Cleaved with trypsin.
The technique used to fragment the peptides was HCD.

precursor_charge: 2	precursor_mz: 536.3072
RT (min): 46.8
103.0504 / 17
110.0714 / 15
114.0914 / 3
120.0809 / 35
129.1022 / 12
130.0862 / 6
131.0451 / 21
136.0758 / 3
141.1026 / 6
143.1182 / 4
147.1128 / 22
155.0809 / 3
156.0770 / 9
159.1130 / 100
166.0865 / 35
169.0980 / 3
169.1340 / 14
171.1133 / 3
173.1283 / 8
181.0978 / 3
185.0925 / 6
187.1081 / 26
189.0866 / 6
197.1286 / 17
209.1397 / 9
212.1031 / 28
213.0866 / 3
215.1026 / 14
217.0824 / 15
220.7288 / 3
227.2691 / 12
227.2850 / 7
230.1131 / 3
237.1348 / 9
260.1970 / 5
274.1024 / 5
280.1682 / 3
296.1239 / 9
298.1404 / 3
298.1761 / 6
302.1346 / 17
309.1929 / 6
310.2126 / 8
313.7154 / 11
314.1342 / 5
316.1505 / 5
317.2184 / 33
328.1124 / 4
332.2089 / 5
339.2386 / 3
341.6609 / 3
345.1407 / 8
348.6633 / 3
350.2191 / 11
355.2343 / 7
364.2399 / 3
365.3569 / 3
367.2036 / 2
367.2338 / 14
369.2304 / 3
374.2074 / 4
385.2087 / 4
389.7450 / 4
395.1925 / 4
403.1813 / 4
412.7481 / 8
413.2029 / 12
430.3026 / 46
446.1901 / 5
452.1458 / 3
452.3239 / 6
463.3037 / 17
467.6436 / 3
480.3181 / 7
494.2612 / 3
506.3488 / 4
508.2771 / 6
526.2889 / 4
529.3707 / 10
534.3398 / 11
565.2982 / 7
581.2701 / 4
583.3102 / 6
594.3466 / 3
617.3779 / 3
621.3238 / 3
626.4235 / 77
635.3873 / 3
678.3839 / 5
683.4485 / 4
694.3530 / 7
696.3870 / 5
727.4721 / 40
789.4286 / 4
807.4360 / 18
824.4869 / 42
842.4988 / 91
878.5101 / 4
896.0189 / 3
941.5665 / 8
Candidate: [Carbamyl]-SVDTPVIGLK
Probability correct: 0.90
PTMs: carbamylation on the N-terminus
Molecular formula: C47H82N12O16
Monoisotopic mass: 1070.5972 Da
Share of listed intensity explained: 58%
Cleavages seen: 9 of 9
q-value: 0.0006
Fragment assignments:
103.0504  a1+
129.1022  y1-H2O+
130.0862  y1-NH3+
131.0451  b1+
143.1182  int IG-CO
147.1128  y1+
169.1340  int PV-CO
171.1133  int IG
187.1081  int VD-CO
189.0866  int DT-CO
197.1286  int PV
212.1031  b2-H2O+
215.1026  int VD
217.0824  int DT
230.1131  b2+
260.1970  y2+
280.1682  int TPV-H2O
296.1239  int DTP-H2O
298.1404  int VDT-H2O
298.1761  int TPV
310.2126  int PVI
313.7154  y6++
314.1342  int DTP
316.1505  int VDT
317.2184  y3+
345.1407  b3+
355.2343  y7-H2O++
364.2399  y7++
367.2338  int PVIG
412.7481  y8-H2O++
413.2029  int VDTP
430.3026  y4+
446.1901  b4+
480.3181  int PVIGL
529.3707  y5+
626.4235  y6+
727.4721  y7+
824.4869  y8-H2O+
842.4988  y8+
941.5665  y9+